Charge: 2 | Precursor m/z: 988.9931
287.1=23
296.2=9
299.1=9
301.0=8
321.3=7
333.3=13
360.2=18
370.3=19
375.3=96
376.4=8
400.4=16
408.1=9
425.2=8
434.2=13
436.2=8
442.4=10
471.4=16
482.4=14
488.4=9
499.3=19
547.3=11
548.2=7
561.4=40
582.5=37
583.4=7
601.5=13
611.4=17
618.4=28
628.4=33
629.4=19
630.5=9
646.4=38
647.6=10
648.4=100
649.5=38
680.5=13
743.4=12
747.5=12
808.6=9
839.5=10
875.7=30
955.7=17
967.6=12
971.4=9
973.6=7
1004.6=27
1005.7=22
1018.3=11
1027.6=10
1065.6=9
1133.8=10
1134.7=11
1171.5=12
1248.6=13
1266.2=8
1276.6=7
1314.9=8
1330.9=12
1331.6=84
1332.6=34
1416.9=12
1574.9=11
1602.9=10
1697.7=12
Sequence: LVTGQM[+15.9949]PTEEQVSWLSR
Confidence: firm
Elemental formula: C85H137N23O29S
Calculated monoisotopic mass: 1975.9673 Da
Bonds covered: 10 of 16
Source protein: Citrate synthase, mitochondrial (Cs, Q9CZU6)
Residues: 123-139
Taxon: Mus musculus
Observed mass: 1975.972 Da
Termini: one end was not made by the enzyme
Order not fixed by the main ion series: L1-Q5, L15-R17
Fragment matches:
* 375.3 = y3
* 561.4 = y4
* 648.4 = y5
* 747.5 = y6
* 875.7 = y7
* 1004.6 = y8
* 1133.8 = y9
* 1331.6 = y11
* 499.3 = b5
* 646.4 = b6
* 743.4 = b7
* 973.6 = b9
* 1602.9 = b14
* 482.4 = b5-17
* 628.4 = b6-18
* 471.4 = a5
* 618.4 = a6
* 376.4 = y3+i
* 647.6 = b6+i
* 649.5 = y5+i
* 1005.7 = y8+i
* 1332.6 = y11+i

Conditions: Sample: Mus musculus. Sperm lysed in RIPA with DTT; SDS-PAGE, lanes cut into 12 fractions, in-gel tryptic digestion; nanoAcquity LC on HSS-T3 C18 column coupled to LTQ Orbitrap Elite; label-free quantification. Proteolysis was carried out with trypsin. Instrument: LTQ Orbitrap Elite (fragmentation by CID). Expect fragment mass errors of up to 0.5 m/z.